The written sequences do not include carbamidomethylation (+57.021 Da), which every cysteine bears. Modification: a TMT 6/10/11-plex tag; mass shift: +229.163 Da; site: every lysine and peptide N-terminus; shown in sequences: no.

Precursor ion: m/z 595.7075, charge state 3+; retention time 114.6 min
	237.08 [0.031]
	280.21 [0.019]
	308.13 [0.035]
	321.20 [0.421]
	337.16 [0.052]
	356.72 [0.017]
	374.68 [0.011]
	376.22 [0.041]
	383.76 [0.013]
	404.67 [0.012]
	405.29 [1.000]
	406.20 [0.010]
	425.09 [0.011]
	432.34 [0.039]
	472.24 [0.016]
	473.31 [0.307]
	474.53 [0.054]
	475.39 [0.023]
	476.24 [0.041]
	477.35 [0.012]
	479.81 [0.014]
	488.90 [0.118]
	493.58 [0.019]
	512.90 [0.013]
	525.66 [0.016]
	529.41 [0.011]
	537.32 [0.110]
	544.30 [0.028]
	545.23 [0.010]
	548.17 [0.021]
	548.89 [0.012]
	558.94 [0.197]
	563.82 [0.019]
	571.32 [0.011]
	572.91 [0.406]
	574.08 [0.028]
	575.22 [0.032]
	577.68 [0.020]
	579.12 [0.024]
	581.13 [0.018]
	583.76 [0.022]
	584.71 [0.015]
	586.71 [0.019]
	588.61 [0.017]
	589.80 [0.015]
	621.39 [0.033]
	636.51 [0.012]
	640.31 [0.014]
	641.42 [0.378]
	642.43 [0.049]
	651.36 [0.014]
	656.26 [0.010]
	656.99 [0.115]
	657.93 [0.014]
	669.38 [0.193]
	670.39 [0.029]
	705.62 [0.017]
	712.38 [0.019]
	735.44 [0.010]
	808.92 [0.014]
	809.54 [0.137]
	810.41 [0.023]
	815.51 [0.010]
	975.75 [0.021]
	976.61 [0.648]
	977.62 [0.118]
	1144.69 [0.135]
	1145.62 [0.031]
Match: LQPTPPIPAPAPK
Match confidence: confident, 99%
Modifications: only the fixed ones; Formula: C79[13C]8H143N17[15N]2O20; Precursor mass error: +2.3 ppm; Share of listed intensity explained: 85%; Cleavages seen: 8 of 12; From protein: B-cell CLL/lymphoma 9 protein (BCL9, O00512)
Labelled peaks: 405.29: y(6)++; 976.61: b(7)+; 321.20: y(4)++; 572.91: b(9)++; 641.42: y(4)+; 473.31: y(2)+; 558.94: y(9)++; 669.38: b(4)+; 809.54: y(6)+; 1144.69: b(9)+; 977.62: b(7)+ M+1; 488.90: b(7)++; 656.99: b(11)++; 537.32: b(8)++; 642.43: y(4)+ M+1; 376.22: y(1)+; 432.34: b(6)++; 621.39: b(10)++; 1145.62: b(9)+ M+1; 237.08: y(2)++; 670.39: b(4)+ M+1; 544.30: y(3)+; 810.41: y(6)+ M+1; 545.23: y(3)+ M+1

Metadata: Sample species: Homo sapiens. Sample conditions: run type: fraction series; strain: Jurkat; material: cells; health: T-cell acute lymphoblastic leukemia cell line; time: 4 hours; tmt channels: vehicle (DMSO) x3, ALV1 1 µM, ALV2 1 µM; fraction: 1. Digestion: trypsin. The measurements used Orbitrap Fusion Lumos as the mass spectrometer and CID for fragmentation. Fragment m/z values are accurate only to about 0.5.